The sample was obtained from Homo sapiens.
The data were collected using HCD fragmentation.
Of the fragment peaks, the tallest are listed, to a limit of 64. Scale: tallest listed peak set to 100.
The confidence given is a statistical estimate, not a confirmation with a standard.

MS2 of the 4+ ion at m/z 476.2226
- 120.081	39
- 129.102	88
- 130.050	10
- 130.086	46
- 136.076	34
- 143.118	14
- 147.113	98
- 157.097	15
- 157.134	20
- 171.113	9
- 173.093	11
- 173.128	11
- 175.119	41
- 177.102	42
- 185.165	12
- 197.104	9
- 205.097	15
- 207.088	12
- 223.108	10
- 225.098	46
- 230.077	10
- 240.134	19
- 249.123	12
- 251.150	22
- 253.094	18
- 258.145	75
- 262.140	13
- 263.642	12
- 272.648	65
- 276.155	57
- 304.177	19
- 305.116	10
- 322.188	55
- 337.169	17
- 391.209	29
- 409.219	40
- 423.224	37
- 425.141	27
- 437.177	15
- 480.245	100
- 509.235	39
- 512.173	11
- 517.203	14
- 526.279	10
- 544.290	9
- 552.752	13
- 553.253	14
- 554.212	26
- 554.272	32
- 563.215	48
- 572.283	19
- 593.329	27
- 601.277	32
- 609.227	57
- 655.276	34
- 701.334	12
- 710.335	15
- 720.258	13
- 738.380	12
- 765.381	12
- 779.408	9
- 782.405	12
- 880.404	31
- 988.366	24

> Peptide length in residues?
17 residues in total.

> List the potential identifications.
ALHSYEPSHDGDLGFEK
Certainty: confident

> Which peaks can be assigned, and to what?
m/z 120.08: Imm-F
m/z 129.10: y1-H2O
m/z 130.09: y1-NH3
m/z 136.08: Imm-Y
m/z 143.12: internal LG-CO
m/z 147.11: y1
m/z 157.13: a2
m/z 171.11: internal LG
m/z 177.10: internal GF-CO
m/z 197.10: internal HS-CO
m/z 205.10: internal GF
m/z 207.09: internal HS-H2O
m/z 225.10: internal HS
m/z 251.15: internal LH
m/z 253.09: internal HD
m/z 258.15: y2-H2O
m/z 276.16: y2
m/z 304.18: b3-H2O
m/z 322.19: b3
m/z 391.21: b4-H2O
m/z 409.22: b4
m/z 423.22: y3
m/z 425.14: internal HDGD
m/z 437.18: internal PSHD
m/z 480.25: y4
m/z 509.24: y9++
m/z 517.20: internal HSYE
m/z 544.29: a5
m/z 552.75: y10++
m/z 553.25: y10++ isotope
m/z 554.27: b5-H2O
m/z 572.28: b5
m/z 593.33: y5
m/z 601.28: y11++
m/z 609.23: internal PSHDGD
m/z 655.28: b12++
m/z 765.38: y7
m/z 880.40: y8

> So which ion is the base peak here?
What appears at m/z 480.245 is y4, namely the last 4 residues (GFEK), charge 1+.

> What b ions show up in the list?
b3, b4, b5 and b12.